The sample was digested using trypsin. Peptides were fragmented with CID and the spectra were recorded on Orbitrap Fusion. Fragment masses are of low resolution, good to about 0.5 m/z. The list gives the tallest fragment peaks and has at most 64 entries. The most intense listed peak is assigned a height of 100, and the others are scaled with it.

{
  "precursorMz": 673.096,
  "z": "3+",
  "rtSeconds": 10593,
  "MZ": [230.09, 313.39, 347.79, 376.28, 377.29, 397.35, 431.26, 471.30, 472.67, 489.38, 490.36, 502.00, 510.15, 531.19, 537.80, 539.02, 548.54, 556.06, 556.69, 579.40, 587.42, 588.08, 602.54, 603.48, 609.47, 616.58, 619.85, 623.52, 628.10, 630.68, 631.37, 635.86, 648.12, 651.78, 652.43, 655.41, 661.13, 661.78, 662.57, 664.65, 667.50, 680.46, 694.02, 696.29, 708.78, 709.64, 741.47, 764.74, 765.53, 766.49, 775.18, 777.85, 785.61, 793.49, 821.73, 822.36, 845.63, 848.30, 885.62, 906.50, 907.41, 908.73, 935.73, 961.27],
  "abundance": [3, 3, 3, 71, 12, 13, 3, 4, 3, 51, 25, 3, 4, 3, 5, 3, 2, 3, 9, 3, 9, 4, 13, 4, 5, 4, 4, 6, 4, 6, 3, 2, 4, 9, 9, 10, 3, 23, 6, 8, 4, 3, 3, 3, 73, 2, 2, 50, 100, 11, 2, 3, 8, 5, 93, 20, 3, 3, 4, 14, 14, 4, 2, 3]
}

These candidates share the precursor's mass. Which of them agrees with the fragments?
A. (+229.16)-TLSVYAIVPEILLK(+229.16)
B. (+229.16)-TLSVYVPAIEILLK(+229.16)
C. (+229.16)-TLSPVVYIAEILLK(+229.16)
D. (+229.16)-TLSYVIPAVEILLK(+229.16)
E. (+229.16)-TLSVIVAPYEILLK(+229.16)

Option D: (+229.16)-TLSYVIPAVEILLK(+229.16).

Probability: 99%
Ions assigned:
y1 376.28
y2 489.38
y3 602.54
y8^2+ 556.69
b5 793.49
b5^2+ 397.35
b6 906.50
b9^2+ 587.42
b10^2+ 651.78
b11^2+ 708.78
b12^2+ 764.74
b13^2+ 821.73
y1 isotope 377.29
y3 isotope 603.48